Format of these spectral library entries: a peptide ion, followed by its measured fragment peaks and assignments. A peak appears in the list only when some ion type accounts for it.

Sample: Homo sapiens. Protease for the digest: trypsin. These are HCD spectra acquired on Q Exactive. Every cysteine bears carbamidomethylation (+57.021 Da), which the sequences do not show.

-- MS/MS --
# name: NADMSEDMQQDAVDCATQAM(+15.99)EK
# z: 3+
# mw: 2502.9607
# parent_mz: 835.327
mass/charge	abundance	annotation
101.071	19.24	imm Q
129.102	56.40	y1-H2O
147.113	23.45	y1
158.092	33.30	a2
186.087	59.91	b2
244.092	22.07	internal QD
301.114	40.65	b3
423.190	29.98	y3
432.153	17.98	b4
494.227	40.23	y4
622.286	24.94	y5
659.335	18.80	y6-CH4SO
723.332	60.55	y6
763.254	36.47	b7
794.369	41.97	y7
890.400	21.95	y8-CH4SO
954.400	44.46	y8
1005.429	48.85	y9-CH4SO
1022.355	18.27	b9
1069.423	100.00	y9
Est. probability: 0.99

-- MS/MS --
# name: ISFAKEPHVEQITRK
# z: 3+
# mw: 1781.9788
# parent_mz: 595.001
mass/charge	abundance	annotation
110.071	34.91	imm H
120.081	74.61	imm F
129.102	49.68	y1-H2O
173.128	34.57	a2
200.139	19.63	internal AK
201.123	32.50	b2
207.113	27.98	internal SF-CO
235.107	13.11	internal SF
235.119	20.90	internal PH
330.181	19.76	b3-H2O
455.742	18.47	b8 2+
476.250	22.62	internal FAKE
499.298	25.37	internal QITR
505.790	26.10	y8 2+
528.293	28.25	y13 3+
554.316	100.00	y9 2+
557.304	55.08	y14 3+
609.831	23.10	y10-H2O 2+
618.837	23.89	y10 2+
645.402	30.47	y5
676.365	21.56	b6
682.884	45.83	y11 2+
718.402	70.46	y12 2+
774.445	70.51	y6
791.936	51.90	y13 2+
835.452	71.39	y14 2+
873.513	49.73	y7
1107.624	92.24	y9
1236.669	17.52	y10
Est. probability: 0.99